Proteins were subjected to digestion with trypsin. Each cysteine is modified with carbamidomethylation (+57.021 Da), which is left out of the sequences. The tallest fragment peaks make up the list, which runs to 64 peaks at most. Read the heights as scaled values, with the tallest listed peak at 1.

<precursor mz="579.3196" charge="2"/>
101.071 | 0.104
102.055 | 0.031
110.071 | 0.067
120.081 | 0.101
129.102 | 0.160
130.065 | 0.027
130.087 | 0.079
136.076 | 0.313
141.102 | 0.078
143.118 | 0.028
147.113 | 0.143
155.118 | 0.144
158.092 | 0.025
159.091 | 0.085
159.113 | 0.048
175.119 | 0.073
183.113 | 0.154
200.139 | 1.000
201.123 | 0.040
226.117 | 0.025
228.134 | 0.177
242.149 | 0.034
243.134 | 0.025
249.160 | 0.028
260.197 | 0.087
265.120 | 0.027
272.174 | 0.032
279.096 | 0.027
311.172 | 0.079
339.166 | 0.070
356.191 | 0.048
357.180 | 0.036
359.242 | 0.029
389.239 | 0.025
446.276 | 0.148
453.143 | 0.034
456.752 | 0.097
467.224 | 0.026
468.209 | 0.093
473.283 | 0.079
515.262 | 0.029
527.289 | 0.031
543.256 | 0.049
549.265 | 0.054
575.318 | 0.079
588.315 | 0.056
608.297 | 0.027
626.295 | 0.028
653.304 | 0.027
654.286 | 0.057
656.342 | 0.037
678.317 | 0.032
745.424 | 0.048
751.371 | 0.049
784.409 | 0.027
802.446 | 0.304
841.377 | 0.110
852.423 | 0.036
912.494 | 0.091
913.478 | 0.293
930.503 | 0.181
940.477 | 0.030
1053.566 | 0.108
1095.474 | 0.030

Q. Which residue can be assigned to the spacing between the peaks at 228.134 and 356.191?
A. That is a gap of 128.057, so it matches glutamine (Q) (residue mass 128.059).

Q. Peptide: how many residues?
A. The peptide is 10 residues long.

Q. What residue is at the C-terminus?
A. Lysine (K).

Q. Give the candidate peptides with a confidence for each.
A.
1) NIQGGLEWLK (confidence 99%)

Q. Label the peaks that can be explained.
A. Imm-Q = 101.07; Imm-E = 102.06; y1-H2O = 129.10; y1-NH3 = 130.09; y1 = 147.11; Imm-W = 159.09; a2 = 200.14; b2 = 228.13; int IQ = 242.15; int LE = 243.13; y2 = 260.20; b3-NH3 = 339.17; b3 = 356.19; int GGLE = 357.18; y3 = 446.28; y8-H2O^2 = 456.75; y4 = 575.32; y6 = 745.42; y7 = 802.45; y8-H2O = 912.49; y8-NH3 = 913.48; y8 = 930.50

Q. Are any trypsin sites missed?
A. None.

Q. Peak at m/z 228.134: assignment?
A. The peak at m/z 228.134 is assigned to b2, which represents the first 2 residues (NI), charge 1+.

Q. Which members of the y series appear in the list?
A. y1, y2, y3, y4, y6, y7 and y8.